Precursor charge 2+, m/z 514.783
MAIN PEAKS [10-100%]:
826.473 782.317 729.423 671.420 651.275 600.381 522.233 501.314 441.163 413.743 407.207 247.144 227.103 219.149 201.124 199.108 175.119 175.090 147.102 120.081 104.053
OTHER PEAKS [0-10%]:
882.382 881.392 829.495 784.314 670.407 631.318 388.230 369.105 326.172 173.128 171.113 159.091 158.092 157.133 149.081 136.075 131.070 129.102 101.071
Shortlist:
1. MAPEVLVNR (99%)
Calculated mass: 1027.5485 Da
Bond coverage: 6 of 8
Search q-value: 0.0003
Source protein: Protein kinase domain-containing protein (CHLRE_11g481000v5, A0A2K3D8P8)
Species: Chlamydomonas reinhardtii
Residues whose order the peaks leave open: M1-A2, V7-N8
What each peak is: 104.053 is imm. M, 158.092 is y1-17, 175.090 is a2, 175.119 is y1, 326.172 is internal PEV, 388.230 is y3, 413.743 is y7(2+), 501.314 is y4, 600.381 is y5, 729.423 is y6, 826.473 is y7

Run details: Taxonomy: Chlamydomonas reinhardtii. Sample conditions: strain: 21gr (CC-1690, mt+); genotype: wild type; material: cilia. The protease here was trypsin. Instrument: Q Exactive HF, HCD.